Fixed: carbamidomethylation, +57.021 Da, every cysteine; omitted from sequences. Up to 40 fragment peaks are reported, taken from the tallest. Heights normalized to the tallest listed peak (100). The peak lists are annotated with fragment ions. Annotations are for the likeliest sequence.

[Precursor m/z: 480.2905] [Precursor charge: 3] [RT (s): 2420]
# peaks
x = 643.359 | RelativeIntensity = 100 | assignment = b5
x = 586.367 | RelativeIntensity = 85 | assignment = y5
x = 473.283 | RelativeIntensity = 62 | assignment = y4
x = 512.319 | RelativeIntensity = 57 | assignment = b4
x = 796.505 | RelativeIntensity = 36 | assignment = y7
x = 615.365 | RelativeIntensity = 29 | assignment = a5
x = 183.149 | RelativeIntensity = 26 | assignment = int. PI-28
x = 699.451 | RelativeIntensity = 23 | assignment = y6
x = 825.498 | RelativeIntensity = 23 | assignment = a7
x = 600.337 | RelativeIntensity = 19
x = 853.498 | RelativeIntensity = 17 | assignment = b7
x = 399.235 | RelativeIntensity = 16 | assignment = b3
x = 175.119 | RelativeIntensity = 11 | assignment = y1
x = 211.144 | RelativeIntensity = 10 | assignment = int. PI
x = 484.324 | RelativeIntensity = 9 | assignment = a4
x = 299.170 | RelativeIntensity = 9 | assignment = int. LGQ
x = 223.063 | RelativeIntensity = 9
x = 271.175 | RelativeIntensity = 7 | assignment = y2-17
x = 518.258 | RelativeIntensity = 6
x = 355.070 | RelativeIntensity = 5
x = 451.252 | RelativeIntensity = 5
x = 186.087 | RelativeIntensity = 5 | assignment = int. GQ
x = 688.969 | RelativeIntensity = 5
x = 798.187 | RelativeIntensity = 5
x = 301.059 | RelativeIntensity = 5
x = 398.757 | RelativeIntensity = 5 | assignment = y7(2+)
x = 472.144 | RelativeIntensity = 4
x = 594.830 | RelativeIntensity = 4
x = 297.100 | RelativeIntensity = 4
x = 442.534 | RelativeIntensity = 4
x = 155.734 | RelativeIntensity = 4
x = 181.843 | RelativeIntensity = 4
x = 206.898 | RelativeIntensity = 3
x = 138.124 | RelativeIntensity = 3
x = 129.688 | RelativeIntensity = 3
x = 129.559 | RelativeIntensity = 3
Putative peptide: RLELMPILGQLR
Estimated confidence: confident
Competing matches: nothing close
Monoisotopic mass: 1437.8490 Da; Error: +0.5 ppm; Explained intensity: 85%; Bonds covered: 7 of 11; Observed mass: 1437.850 Da; Stretches of unproven order: R1-E3, G9-L11

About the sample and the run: The peptides come from proteins digested with trypsin. Acquired on Orbitrap Fusion.